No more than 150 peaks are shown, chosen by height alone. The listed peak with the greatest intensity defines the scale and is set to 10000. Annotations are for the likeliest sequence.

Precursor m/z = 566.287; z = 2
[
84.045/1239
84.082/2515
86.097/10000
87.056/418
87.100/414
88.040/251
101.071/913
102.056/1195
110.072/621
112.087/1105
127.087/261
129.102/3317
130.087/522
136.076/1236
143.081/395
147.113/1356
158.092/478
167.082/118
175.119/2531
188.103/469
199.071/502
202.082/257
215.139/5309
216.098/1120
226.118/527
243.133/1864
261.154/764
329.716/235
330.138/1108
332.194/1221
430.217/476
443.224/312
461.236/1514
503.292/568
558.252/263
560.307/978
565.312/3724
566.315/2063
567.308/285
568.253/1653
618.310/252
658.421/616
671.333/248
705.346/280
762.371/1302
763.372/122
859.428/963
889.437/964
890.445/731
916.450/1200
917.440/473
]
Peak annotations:
m/z 147.113: y1
m/z 261.154: y2
m/z 332.194: y3
m/z 461.236: y4
m/z 560.307: y5
m/z 889.437: y8
m/z 243.133: b2
m/z 671.333: b6
m/z 129.102: y1-H2O
m/z 130.087: y1-NH3
m/z 443.224: y4-H2O
m/z 215.139: a2
m/z 202.082: SN internal
m/z 84.045: immonium E-H2O
m/z 84.082: immonium K-NH3
m/z 86.097: immonium L/I
m/z 87.056: immonium N
m/z 101.071: immonium Q
m/z 102.056: immonium E
m/z 87.100: immonium L/I isotope
m/z 890.445: y8 isotope
Interpretation: LESNQVEANK 99%
Modifications: none; Molecular formula: C46H78N14O19; Monoisotopic mass: 1130.5568 Da; Cleavages seen: 6 of 9; Neutral mass: 1130.559 Da; Order taken from the database: L1-E2, S3-Q5

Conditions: Sample from Arabidopsis thaliana. Sample conditions: strain: Col-0; material: roots; treatment: naphthyl acetic acid; dose: 5 µM; time: 3 days after treatment (17 days growth); medium: 0.3x Murashige and Skoog, 1% sucrose, liquid; extract: anti-GFP co-immunoprecipitation of crosslinked microsomes. Protein cleavage by trypsin. The mass spectrometer was Q Exactive.